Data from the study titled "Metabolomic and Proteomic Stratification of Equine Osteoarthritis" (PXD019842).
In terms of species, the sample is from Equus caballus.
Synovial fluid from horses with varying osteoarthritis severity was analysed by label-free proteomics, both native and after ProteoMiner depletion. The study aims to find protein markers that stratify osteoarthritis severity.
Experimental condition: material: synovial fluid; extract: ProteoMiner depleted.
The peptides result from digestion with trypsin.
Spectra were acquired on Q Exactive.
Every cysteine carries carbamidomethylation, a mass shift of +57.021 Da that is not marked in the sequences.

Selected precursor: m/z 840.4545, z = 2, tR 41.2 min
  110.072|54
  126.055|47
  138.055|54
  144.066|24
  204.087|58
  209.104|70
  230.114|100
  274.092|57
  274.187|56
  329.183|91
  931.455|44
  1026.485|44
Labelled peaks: y10 (1026.485), b2 (230.114), b3 (329.183), immonium H (110.072)
Best match: TQVLLVGAPTHDDVSK
Estimated confidence: 60%
Competing matches: something else 40%
Observed mass: 1678.894 Da